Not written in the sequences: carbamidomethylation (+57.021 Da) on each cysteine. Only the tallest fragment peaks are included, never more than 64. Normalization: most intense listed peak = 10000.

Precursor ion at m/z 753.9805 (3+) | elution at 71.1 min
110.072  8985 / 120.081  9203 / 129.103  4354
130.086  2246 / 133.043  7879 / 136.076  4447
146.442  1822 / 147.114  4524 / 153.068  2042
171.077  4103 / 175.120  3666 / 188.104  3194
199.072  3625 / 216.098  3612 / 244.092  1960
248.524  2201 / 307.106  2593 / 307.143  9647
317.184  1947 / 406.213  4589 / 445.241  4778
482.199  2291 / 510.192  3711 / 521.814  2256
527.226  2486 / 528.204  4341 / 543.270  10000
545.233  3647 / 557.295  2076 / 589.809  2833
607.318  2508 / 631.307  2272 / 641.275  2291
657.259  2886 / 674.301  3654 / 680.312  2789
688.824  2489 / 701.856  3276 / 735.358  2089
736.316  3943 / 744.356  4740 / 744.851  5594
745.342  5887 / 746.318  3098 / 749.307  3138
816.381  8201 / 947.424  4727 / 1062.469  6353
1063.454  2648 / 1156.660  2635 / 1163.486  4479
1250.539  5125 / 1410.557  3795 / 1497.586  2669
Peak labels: 147.114 y(1), 307.143 y(2), 406.213 y(3), 543.270 y(4), 816.381 y(6), 947.424 y(7), 1062.469 y(8), 1163.486 y(9), 1250.539 y(10), 1410.557 y(11), 1497.586 y(12), 749.307 y(12)²⁺, 216.098 b(2), 545.233 b(5), 129.103 y(1)-H2O, 130.086 y(1)-NH3, 199.072 b(2)-NH3, 527.226 b(5)-H2O, 528.204 b(5)-NH3, 674.301 b(6)-H2O, 746.318 b(7)-NH3, 188.104 a(2), 110.072 imm(H), 120.081 imm(F), 133.043 imm(C(cam))
Peptide: QSNNTFASCSTDMCIHVCK
P(correct): 99%
Modifications: only the fixed ones
Theoretical neutral mass: 2258.9177 Da
Error: +0.9 ppm
Intensity explained: 59%
Observed mass: 2258.920 Da
Cleavage: one end was not made by the enzyme
Order not shown by the fragments: Q1-S2, N3-T5, F6-A7, C14-I15

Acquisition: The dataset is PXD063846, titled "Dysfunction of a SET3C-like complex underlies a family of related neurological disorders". Species sampled: Mus musculus. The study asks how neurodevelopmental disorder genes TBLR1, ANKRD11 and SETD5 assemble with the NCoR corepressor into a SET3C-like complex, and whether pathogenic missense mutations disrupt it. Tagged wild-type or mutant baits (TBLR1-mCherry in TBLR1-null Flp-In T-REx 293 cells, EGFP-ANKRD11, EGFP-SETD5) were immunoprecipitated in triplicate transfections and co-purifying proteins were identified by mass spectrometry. Recorded for this sample: strain: Flp-In T-REx 293; material: cells; genotype: TBLR1 knockout; treatment: bait: wild-type TBLR1-mCherry. Proteolysis: trypsin. Precursors were fragmented using HCD.